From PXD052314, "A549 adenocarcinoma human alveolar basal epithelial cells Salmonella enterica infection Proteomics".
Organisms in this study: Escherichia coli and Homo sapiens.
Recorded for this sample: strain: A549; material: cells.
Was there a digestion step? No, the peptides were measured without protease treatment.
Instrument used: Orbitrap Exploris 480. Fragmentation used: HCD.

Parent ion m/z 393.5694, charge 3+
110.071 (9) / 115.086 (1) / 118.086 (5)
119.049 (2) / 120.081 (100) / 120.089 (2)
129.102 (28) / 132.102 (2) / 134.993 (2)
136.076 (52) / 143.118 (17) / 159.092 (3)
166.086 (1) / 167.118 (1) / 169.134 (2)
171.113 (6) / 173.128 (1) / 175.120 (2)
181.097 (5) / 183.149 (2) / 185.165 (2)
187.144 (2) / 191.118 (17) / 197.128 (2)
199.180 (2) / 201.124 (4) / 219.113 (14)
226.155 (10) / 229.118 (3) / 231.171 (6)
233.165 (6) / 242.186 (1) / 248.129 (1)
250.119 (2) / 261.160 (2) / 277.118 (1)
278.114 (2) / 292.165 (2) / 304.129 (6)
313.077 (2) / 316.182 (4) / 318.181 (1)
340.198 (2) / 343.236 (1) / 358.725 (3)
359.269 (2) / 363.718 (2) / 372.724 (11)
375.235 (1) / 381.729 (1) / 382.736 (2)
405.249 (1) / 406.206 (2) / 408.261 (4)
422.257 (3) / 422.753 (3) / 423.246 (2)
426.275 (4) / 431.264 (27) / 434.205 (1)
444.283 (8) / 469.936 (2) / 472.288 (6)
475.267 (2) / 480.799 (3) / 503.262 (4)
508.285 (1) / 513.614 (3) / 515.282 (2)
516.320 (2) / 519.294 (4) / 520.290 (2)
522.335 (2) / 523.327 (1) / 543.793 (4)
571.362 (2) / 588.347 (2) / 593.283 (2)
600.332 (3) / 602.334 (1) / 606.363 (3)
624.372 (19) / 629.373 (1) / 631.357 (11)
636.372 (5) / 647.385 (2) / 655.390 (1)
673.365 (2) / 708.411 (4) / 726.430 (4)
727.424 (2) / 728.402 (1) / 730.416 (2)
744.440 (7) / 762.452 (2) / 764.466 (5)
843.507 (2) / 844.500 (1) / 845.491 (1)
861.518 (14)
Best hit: FAVPKNYKLV (high)
Modified residues: none
Formula: C58H91N13O13
Mass error: +0.4 ppm
Bond coverage: 8 of 9
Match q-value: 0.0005
Organism: Homo sapiens
Neutral mass: 1177.686 Da
Fragment ions: 118.086 [y1+], 120.081 [Imm-F], 136.076 [Imm-Y], 143.118 [int(AV-CO)], 169.134 [int(VP-CO)], 171.113 [int(AV)], 191.118 [a2+], 197.128 [int(VP)], 219.113 [b2+], 226.155 [int(PK)], 231.171 [y2+], 242.186 [int(KL)], 250.119 [int(NY-CO)], 278.114 [int(NY)], 292.165 [int(YK)], 318.181 [b3+], 340.198 [int(PKN)], 359.269 [y3+], 382.736 [y6++], 405.249 [int(YKL)], 406.206 [int(KNY)], 422.753 [y7-NH3++], 431.264 [y7++], 472.288 [y8-NH3++], 480.799 [y8++], 503.262 [int(PKNY)], 516.320 [y9++], 519.294 [int(NYKL)], 631.357 [int(PKNYK)], 636.372 [y5+], 744.440 [int(PKNYKL)], 764.466 [y6+], 844.500 [y7-NH3+], 861.518 [y7+]